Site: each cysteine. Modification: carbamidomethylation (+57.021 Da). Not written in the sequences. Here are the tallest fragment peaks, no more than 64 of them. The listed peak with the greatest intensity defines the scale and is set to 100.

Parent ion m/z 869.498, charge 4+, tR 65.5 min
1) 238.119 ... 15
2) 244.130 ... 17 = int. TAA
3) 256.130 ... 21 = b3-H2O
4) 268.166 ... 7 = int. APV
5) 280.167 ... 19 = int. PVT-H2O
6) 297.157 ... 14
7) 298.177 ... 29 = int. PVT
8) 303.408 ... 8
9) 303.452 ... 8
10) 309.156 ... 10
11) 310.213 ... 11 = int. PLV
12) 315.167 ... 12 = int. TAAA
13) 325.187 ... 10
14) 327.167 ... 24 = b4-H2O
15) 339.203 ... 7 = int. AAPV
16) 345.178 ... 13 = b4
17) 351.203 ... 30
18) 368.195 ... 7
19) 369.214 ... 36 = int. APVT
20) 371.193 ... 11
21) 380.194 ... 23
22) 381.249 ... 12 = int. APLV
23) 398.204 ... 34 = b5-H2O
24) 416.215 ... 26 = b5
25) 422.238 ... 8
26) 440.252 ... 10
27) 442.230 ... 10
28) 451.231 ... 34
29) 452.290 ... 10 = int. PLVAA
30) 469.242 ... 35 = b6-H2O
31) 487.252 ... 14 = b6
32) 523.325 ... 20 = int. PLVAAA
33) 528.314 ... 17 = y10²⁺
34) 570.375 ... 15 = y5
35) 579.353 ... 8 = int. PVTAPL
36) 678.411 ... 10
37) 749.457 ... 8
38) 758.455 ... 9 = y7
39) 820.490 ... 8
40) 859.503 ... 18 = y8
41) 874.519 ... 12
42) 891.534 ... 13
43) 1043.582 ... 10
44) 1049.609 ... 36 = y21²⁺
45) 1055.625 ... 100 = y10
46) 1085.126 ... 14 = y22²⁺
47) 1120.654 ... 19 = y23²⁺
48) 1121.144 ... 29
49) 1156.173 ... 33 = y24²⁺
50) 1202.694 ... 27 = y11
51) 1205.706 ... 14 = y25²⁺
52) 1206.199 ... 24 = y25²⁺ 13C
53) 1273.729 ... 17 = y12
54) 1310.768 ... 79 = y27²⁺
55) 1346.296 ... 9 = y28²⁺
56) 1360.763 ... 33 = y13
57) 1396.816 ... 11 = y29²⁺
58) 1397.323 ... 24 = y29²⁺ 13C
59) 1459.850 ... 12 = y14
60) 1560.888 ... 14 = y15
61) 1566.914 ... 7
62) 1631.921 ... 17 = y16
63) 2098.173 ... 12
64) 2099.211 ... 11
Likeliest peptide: ATTAAAPVTAPLVAAAPVAAKATVSAFPVTSTPVKAR
Confidence in the match: very high
Lower-ranked matches: nothing close
Modifications: none | Share of listed intensity explained: 74% | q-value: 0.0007 | Measured neutral mass: 3473.963 Da

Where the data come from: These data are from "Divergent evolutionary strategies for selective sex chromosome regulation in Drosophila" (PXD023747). Taxonomy: Drosophila virilis. Sample details: treatment: FLAG pull-down of MSL2vir-FLAG; extract: anti-FLAG affinity purification, on-bead tryptic digest. Cleavage enzyme: trypsin. Acquired on Q Exactive HF with HCD.